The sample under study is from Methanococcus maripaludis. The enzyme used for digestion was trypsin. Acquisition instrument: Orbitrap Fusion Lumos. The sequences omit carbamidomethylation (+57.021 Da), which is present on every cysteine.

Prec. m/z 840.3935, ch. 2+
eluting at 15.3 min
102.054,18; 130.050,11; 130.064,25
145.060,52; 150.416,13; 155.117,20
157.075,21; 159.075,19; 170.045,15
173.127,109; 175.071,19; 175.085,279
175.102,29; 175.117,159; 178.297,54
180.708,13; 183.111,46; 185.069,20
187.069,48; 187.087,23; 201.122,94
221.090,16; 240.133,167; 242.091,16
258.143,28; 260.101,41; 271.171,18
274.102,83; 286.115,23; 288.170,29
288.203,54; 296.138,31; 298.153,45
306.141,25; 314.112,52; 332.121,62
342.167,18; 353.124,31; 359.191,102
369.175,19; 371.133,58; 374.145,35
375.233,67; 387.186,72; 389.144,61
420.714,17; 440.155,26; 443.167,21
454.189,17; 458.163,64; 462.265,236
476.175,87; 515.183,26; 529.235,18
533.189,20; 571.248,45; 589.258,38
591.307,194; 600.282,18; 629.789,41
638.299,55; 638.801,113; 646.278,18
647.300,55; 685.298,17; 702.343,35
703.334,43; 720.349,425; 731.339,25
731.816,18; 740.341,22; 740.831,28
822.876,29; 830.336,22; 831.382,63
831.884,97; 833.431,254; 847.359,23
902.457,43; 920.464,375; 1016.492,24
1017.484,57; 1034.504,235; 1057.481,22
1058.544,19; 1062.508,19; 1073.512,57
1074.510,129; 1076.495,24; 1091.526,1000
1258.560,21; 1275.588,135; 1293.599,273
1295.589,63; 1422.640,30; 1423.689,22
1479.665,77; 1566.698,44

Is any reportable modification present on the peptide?
Yes, the peptide carries oxidation on W5.

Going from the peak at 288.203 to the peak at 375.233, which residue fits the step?
The gap is 87.030, which matches serine (S), residue mass 87.032.

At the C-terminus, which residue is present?
The residue is arginine (R).

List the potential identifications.
LSGEW[Oxidation]GNSIEESSLR
Estimated probability: 0.90
Other contenders: nothing close

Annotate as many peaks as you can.
* 1091.526 = y(10)
* 720.349 = y(6)
* 920.464 = y(8)
* 1293.599 = y(11)
* 833.431 = y(7)
* 462.265 = y(4)
* 1034.504 = y(9)
* 591.307 = y(5)
* 240.133 = b(3)-H2O
* 175.117 = y(1)
* 1275.588 = y(11)-H2O
* 1074.510 = y(10)-NH3
* 173.127 = a(2)
* 359.191 = a(4)
* 831.884 = prec-NH3++
* 201.122 = b(2)
* 476.175 = int. SGEW[Oxidation]
* 274.102 = int. SGE
* 1479.665 = y(13)
* 387.186 = b(4)
* 375.233 = y(3)
* 831.382 = prec-H2O++
* 332.121 = int. EW[Oxidation]
* 389.144 = int. GEW[Oxidation]
* 371.133 = int. GEW[Oxidation]-H2O
* 1017.484 = y(9)-NH3
* 1073.512 = y(10)-H2O
* 638.299 = y(11)-H2O++
* 647.300 = y(11)++
* 288.203 = y(2)
* 314.112 = int. EW[Oxidation]-H2O
* 145.060 = int. SG
* 187.069 = int. GE
* 183.111 = b(2)-H2O
* 571.248 = b(5)-H2O
* 1566.698 = y(14)
* 902.457 = y(8)-H2O
* 260.101 = int. W[Oxidation]G
* 589.258 = b(5)
* 374.145 = int. W[Oxidation]GN
* 702.343 = y(6)-H2O
* 1422.640 = y(12)
* 258.143 = b(3)
* 1016.492 = y(9)-H2O
* 847.359 = b(8)
* 740.341 = y(13)++
* 830.336 = b(8)-NH3
* 159.075 = int. GE-CO
* 369.175 = b(4)-H2O
* 175.071 = int. SS
* 102.054 = imm. E
* 646.278 = b(6)
* 731.816 = y(13)-NH3++
* 271.171 = y(2)-NH3

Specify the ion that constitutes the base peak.
It is y(10) at m/z 1091.526: the last 10 residues (GNSIEESSLR), charge 1+.

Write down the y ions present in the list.
y1, y2, y3, y4, y5, y6, y7, y8, y9, y10, y11, y12, y13 and y14.

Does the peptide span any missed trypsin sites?
Missed cleavages: none.